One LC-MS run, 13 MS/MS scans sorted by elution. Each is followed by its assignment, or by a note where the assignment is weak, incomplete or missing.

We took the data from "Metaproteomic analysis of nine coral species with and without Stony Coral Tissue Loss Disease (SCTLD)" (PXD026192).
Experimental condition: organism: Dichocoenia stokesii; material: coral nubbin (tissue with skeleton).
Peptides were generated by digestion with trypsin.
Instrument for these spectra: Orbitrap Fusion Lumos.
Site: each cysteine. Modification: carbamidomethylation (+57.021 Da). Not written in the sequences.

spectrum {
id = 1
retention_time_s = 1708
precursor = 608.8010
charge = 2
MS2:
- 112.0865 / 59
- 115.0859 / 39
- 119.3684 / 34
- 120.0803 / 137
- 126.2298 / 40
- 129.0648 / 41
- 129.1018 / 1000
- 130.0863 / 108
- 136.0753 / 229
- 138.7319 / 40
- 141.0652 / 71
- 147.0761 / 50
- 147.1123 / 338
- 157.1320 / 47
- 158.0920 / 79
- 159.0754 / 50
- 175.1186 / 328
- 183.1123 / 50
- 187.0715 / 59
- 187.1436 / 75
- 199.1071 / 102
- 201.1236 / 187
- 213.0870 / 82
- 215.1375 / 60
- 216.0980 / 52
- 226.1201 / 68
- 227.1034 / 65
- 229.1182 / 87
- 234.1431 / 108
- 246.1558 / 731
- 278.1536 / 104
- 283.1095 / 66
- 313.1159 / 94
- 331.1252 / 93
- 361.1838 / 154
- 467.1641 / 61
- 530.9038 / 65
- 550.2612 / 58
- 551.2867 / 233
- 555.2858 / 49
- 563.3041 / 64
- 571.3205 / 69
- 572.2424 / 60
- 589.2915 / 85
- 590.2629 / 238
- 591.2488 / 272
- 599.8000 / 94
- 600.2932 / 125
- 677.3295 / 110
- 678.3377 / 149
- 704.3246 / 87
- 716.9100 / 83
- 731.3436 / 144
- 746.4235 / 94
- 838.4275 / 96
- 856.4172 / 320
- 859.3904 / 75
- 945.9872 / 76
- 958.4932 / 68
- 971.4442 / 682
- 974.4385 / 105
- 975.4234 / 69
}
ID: DIQRDLDDAR
Assignment confidence: highly likely
Bond coverage: 7 of 9 | Residues the ladder does not order: Q3-R4, L6-D7
Identified fragments: 175.12 y1, 246.16 y2, 361.18 y3, 589.29 y5, 704.32 y6, 551.29 y9++, 229.12 b2, 856.42 b7, 971.44 b8, 158.09 y1-NH3, 201.12 a2, 599.80 precursor-H2O++, 600.29 precursor-NH3++, 112.09 R-NH3 immonium

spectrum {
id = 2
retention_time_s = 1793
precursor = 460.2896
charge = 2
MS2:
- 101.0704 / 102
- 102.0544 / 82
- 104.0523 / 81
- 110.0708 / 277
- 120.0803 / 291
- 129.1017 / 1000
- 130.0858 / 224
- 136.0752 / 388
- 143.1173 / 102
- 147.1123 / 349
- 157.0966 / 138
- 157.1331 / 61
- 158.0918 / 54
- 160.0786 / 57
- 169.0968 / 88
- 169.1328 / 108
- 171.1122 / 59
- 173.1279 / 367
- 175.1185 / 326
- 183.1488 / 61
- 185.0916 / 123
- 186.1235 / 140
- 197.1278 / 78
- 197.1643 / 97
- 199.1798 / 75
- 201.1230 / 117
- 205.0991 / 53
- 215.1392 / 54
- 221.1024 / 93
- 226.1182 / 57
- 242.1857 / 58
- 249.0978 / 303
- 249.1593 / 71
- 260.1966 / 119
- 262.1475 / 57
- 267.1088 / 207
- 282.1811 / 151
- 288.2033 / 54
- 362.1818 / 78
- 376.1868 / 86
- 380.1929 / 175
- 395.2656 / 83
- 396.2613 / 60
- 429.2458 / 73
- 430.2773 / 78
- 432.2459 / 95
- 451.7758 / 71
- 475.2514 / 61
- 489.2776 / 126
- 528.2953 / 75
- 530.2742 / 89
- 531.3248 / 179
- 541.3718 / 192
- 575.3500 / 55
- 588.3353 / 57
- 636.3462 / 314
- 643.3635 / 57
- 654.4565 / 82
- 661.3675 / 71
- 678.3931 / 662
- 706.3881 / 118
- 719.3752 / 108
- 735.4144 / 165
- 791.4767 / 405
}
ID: KLFTAALR
Assignment confidence: highly likely
Bond coverage: 6 of 7 | Residues the ladder does not order: none
Identified fragments: 175.12 y1, 288.20 y2, 430.28 y4, 531.32 y5, 678.39 y6, 791.48 y7, 242.19 b2, 158.09 y1-NH3, 661.37 y6-NH3, 451.78 precursor-NH3++, 120.08 F immonium

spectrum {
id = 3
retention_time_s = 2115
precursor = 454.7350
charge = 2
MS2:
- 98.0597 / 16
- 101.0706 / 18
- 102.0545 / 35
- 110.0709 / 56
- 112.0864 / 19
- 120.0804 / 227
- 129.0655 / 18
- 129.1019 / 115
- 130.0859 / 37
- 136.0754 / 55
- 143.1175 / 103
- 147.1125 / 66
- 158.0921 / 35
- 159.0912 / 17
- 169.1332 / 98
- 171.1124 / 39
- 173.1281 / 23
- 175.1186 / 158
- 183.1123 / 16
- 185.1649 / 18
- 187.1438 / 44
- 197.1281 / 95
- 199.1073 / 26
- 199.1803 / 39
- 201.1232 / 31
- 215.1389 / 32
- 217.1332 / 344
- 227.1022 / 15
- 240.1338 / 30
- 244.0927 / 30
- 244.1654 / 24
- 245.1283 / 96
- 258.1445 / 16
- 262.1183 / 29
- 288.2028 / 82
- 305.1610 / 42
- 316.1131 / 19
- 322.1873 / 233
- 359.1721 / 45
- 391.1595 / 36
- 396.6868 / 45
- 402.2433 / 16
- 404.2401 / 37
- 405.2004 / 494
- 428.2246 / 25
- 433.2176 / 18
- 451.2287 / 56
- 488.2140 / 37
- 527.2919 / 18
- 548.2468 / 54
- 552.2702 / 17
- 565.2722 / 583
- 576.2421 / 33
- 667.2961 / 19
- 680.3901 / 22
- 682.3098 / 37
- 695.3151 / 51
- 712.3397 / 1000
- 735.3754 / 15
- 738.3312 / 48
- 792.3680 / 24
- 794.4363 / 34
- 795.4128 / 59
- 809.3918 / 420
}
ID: no confident match

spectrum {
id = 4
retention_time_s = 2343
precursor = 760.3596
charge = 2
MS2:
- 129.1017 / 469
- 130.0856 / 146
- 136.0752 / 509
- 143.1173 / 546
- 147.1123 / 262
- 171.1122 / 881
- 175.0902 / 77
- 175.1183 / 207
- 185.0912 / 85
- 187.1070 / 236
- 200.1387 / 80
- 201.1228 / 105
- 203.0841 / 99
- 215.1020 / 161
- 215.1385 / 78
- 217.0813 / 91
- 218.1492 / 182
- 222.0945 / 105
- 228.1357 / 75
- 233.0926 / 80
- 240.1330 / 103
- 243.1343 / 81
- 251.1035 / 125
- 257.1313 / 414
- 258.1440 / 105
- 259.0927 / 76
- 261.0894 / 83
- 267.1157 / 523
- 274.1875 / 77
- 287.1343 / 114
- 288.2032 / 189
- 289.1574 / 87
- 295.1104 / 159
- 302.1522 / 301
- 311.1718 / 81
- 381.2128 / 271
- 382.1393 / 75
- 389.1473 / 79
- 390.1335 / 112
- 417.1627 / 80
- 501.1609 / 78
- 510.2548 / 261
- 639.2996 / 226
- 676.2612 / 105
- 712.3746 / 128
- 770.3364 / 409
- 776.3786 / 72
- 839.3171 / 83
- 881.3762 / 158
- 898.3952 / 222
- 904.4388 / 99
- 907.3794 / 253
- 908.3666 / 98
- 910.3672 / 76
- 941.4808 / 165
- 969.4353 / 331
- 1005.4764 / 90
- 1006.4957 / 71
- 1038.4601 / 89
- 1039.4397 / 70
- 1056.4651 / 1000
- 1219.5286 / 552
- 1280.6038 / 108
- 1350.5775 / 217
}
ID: unassigned

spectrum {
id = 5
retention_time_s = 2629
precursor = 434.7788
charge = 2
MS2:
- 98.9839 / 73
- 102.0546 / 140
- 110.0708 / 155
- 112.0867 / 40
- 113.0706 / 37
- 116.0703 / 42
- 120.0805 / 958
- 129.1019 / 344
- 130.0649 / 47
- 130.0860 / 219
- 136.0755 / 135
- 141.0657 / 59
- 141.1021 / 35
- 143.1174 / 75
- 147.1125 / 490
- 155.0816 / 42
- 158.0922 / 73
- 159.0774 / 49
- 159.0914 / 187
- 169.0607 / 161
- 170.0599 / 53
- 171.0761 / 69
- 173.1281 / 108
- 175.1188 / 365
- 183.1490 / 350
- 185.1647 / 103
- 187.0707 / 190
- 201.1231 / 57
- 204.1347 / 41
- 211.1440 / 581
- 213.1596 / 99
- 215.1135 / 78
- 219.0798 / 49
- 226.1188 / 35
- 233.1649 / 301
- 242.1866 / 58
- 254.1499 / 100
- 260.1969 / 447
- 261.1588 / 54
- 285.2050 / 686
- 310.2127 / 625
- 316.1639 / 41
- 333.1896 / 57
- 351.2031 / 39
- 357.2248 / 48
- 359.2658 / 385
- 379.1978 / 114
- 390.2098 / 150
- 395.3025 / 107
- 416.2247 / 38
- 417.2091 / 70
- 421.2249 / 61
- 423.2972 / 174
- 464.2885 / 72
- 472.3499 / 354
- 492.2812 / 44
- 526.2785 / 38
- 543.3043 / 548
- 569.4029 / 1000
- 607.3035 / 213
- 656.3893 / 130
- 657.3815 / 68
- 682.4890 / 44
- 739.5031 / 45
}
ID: EGLPLVLK
Assignment confidence: almost certain
Bond coverage: 7 of 7 | Residues the ladder does not order: none
Identified fragments: 147.11 y1, 260.20 y2, 359.27 y3, 472.35 y4, 569.40 y5, 285.21 y5++, 682.49 y6, 739.50 y7, 187.07 b2, 129.10 y1-H2O, 130.09 y1-NH3, 242.19 y2-H2O, 169.06 b2-H2O, 379.20 b4-H2O, 492.28 b5-H2O, 102.05 a1, 159.08 a2, 310.21 internal PLV, 423.30 internal LPLV

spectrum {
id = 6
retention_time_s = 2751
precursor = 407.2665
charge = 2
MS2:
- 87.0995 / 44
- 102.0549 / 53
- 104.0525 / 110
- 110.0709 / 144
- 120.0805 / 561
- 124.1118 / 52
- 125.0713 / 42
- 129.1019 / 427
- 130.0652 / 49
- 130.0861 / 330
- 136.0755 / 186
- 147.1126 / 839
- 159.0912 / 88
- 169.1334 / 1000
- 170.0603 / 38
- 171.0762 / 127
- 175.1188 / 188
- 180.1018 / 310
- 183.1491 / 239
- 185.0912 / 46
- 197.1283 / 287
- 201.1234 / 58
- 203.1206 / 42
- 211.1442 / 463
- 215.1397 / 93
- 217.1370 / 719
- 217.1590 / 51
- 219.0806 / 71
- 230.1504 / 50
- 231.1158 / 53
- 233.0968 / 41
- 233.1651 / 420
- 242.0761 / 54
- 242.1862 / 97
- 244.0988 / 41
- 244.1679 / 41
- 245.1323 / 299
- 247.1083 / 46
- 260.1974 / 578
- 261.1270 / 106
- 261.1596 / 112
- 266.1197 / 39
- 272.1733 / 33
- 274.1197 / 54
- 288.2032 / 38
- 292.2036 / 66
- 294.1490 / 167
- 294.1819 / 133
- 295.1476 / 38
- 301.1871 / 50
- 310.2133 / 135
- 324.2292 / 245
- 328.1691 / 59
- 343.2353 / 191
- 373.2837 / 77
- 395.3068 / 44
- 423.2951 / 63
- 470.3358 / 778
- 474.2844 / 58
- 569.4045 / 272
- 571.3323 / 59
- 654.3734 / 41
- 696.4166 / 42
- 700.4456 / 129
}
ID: LMVPLLK
Assignment confidence: almost certain
Bond coverage: 6 of 6 | Residues the ladder does not order: none
Identified fragments: 147.11 y1, 260.20 y2, 373.28 y3, 470.34 y4, 569.40 y5, 700.45 y6, 245.13 b2, 129.10 y1-H2O, 130.09 y1-NH3, 242.19 y2-H2O, 217.14 a2, 310.21 internal VPL, 324.23 internal PLL, 328.17 internal MVP, 423.30 internal VPLL, 104.05 M immonium

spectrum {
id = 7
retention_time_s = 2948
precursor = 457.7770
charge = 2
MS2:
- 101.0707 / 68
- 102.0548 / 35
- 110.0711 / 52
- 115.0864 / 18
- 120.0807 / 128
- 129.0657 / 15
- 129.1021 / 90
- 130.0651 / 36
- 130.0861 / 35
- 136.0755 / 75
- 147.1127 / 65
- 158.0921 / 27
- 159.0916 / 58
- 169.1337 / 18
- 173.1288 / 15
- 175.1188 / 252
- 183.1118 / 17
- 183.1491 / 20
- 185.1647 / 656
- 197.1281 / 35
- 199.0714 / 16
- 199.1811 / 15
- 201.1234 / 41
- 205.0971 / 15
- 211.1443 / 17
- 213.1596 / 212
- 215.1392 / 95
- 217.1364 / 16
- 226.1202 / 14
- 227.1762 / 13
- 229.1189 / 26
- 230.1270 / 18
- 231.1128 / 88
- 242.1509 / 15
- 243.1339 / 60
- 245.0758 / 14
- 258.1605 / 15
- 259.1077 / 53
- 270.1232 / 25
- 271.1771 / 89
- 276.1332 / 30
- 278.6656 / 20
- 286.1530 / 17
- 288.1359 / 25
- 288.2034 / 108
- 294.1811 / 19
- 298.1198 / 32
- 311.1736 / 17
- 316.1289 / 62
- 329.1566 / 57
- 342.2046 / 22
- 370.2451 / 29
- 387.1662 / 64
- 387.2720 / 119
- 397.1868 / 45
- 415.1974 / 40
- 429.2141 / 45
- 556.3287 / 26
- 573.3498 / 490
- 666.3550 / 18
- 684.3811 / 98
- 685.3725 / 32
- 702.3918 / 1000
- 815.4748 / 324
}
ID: VLEWVLR
Assignment confidence: highly likely
Bond coverage: 6 of 6 | Residues the ladder does not order: none
Identified fragments: 175.12 y1, 288.20 y2, 387.27 y3, 573.35 y4, 702.39 y5, 815.47 y6, 213.16 b2, 342.20 b3, 158.09 y1-NH3, 271.18 y2-NH3, 370.25 y3-NH3, 556.33 y4-NH3, 278.67 y4-NH3++, 684.38 y5-H2O, 685.37 y5-NH3, 185.16 a2, 215.14 internal LE-CO, 243.13 internal LE, 258.16 internal WV-CO, 286.15 internal WV, 288.14 internal EW-CO, 298.12 internal EW-H2O, 316.13 internal EW, 397.19 internal EWV-H2O, 415.20 internal EWV, 429.21 internal LEW, 102.05 E immonium, 159.09 W immonium

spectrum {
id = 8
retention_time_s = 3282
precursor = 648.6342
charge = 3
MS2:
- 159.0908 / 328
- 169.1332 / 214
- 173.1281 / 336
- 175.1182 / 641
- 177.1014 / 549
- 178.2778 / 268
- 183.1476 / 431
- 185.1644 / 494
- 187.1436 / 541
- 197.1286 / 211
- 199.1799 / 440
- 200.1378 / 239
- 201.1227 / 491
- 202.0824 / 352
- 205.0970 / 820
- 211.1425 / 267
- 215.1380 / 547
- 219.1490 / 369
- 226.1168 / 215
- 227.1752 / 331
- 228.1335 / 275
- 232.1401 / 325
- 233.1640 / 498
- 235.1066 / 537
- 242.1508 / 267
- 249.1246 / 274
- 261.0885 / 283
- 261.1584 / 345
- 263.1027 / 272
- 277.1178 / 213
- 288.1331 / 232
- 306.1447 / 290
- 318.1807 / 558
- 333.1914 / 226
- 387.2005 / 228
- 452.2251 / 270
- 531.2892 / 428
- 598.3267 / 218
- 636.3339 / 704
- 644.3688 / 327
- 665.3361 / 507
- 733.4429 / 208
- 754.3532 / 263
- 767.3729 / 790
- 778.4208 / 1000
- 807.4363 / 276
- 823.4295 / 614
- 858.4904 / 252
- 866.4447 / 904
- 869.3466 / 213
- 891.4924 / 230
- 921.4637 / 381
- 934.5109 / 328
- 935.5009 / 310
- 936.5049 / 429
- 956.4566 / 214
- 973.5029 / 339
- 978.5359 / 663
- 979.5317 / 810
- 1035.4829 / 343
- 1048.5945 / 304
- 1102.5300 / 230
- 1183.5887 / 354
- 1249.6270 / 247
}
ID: no peptide assigned

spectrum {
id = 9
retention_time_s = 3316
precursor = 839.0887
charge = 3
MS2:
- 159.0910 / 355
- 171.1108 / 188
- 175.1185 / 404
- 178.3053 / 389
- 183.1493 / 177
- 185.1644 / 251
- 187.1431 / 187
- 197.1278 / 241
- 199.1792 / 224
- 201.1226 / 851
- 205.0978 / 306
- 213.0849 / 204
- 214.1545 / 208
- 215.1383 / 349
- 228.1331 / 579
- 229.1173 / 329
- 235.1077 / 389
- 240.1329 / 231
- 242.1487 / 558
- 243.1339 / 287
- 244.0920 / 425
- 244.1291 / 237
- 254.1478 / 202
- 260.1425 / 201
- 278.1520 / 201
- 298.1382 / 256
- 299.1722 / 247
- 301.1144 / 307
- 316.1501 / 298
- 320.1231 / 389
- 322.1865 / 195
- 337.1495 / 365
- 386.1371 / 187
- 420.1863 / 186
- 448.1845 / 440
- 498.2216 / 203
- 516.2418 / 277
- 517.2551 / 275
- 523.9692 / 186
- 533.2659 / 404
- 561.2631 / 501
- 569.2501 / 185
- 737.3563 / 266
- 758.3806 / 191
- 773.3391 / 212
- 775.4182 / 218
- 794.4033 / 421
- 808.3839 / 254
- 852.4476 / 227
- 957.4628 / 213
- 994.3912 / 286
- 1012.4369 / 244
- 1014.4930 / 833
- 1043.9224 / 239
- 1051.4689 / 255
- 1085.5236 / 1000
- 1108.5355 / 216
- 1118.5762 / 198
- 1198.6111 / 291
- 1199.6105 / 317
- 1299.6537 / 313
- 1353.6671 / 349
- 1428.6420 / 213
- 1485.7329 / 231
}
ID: FGDQILQIDGETLAGYSSDKVMK
Assignment confidence: almost certain
Bond coverage: 12 of 22 | Residues the ladder does not order: F1-G2, L6-D9, G10-E11, S17-V21, M22-K23
Identified fragments: 278.15 y2, 794.40 y7, 957.46 y8, 1014.49 y9, 1085.52 y10, 1198.61 y11, 1299.65 y12, 1485.73 y14, 205.10 b2, 320.12 b3, 448.18 b4, 561.26 b5, 260.14 y2-H2O, 420.19 a4, 533.27 a5, 242.15 internal LAG, 301.11 internal GDQ, 1199.61 y11 13C

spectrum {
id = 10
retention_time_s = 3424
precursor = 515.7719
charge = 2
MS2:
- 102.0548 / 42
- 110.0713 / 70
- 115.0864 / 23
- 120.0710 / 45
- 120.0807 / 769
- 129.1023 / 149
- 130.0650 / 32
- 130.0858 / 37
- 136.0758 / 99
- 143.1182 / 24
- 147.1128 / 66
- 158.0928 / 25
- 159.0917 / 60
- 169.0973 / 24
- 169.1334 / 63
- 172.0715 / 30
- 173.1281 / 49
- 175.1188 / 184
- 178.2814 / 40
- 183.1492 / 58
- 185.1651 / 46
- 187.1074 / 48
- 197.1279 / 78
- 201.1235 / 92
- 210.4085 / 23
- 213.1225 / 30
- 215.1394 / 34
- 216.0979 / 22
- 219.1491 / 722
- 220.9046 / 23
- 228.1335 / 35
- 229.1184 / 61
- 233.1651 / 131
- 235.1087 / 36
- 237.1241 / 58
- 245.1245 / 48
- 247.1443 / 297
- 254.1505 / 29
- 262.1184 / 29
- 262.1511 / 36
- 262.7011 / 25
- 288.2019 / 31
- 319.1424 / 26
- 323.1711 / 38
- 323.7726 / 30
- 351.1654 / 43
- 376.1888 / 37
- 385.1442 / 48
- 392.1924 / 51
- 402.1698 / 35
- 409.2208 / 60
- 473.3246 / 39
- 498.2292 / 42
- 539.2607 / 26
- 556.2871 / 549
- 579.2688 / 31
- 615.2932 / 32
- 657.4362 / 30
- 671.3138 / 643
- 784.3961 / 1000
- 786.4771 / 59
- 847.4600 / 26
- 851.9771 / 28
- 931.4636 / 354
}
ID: unassigned

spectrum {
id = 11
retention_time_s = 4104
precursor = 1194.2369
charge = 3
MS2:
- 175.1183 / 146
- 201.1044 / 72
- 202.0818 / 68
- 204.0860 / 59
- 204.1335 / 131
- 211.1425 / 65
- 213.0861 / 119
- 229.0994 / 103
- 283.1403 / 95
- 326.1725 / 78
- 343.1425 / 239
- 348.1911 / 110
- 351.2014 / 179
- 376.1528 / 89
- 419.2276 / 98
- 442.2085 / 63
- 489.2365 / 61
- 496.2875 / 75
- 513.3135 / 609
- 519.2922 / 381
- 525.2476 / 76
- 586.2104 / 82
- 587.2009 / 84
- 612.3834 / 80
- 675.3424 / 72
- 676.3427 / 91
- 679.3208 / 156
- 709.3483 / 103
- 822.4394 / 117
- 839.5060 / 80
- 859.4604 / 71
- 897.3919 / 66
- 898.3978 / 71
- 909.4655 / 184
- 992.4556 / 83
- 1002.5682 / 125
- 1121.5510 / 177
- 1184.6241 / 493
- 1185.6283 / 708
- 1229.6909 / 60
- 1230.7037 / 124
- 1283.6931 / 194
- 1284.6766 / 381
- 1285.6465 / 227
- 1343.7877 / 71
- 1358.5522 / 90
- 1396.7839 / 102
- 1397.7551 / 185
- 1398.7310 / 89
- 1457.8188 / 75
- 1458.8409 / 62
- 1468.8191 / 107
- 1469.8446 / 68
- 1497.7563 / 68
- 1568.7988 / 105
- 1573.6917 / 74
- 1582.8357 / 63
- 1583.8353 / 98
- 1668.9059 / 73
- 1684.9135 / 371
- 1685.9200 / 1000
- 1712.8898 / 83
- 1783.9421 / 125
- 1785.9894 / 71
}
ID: unassigned

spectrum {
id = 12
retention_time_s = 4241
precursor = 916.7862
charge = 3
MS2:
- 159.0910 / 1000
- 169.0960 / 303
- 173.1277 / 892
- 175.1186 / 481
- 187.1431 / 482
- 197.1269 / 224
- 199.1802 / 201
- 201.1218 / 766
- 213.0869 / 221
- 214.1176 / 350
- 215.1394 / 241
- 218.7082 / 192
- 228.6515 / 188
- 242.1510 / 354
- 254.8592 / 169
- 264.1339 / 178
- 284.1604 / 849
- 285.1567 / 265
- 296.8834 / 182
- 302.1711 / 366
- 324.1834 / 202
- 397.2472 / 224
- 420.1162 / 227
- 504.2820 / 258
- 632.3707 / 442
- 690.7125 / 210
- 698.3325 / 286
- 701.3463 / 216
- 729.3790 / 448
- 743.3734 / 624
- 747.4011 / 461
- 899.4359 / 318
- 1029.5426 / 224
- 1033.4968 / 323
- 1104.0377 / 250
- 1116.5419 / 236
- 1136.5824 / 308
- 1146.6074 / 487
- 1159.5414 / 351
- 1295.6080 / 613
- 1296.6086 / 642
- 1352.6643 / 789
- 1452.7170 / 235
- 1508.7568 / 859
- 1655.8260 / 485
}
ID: SLTLQYMANAFGVSEEFIDKELSR
Assignment confidence: highly likely
Bond coverage: 10 of 23 | Residues the ladder does not order: S1-L2, L4-A10, G12-V13, S14-E15, E16-I18, E21-S23
Identified fragments: 175.12 y1, 504.28 y4, 632.37 y5, 747.40 y6, 1136.58 y9, 1352.66 y11, 1508.76 y13, 1655.83 y14, 201.12 b2, 302.17 b3, 729.38 y6-H2O, 284.16 b3-H2O, 397.25 b4-H2O, 173.13 a2, 187.14 internal LT-CO, 197.13 internal LT-H2O, 215.14 internal LT, 242.15 internal LQ

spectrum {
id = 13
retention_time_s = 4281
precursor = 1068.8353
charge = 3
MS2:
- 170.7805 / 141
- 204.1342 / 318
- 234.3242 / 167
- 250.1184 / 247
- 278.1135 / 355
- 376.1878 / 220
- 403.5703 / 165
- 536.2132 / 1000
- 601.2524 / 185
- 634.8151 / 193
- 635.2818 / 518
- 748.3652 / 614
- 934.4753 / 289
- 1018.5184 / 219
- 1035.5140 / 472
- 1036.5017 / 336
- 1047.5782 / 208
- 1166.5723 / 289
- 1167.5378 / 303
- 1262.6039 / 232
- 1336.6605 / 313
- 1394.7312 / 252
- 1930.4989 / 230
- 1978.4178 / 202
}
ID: NYDGDVQSDTLAQGFGSLGLMTSVLVCGDGK
Assignment confidence: highly likely
Bond coverage: 8 of 30 | Residues the ladder does not order: N1-Y2, D3-L18, G19-M21, S23-V24, C27-D29, G30-K31
Identified fragments: 204.13 y2, 536.21 y5, 635.28 y6, 748.37 y7, 934.48 y9, 1035.51 y10, 1336.66 y13, 278.11 b2, 1262.60 y12-NH3, 250.12 a2